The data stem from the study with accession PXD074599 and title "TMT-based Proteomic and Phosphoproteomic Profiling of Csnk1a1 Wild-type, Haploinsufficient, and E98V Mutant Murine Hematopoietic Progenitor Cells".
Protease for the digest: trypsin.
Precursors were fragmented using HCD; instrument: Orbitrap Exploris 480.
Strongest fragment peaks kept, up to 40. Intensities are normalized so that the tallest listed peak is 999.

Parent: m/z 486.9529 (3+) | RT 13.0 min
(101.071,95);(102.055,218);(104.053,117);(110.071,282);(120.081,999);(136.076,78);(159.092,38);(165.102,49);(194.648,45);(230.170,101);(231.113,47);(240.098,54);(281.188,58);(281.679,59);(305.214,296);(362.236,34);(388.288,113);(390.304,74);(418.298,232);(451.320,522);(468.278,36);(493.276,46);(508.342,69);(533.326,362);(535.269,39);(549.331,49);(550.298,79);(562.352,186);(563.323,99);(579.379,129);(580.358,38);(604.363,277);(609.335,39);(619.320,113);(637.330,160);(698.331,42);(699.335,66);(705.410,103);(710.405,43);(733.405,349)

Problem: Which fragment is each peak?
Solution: {"451.32": "y1 +K[TMTpro]", "579.38": "y2 +Q", "418.30": "b1 +[TMTpro]-I", "533.33": "b2 +D", "604.36": "b3 +A", "733.41": "b4 +E", "562.35": "y2-NH3", "281.68": "y2-NH3++", "390.30": "a1", "705.41": "a4", "101.07": "imm. Q", "102.06": "imm. E", "120.08": "imm. F", "305.21": "tag ion"}

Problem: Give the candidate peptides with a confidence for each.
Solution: [TMTpro]-IDAEFQK[TMTpro]
Confidence in the match: 85%
Competing matches: [TMTpro]-LDAEFQK[TMTpro], 10%
The sequence fits with Ile and with Leu.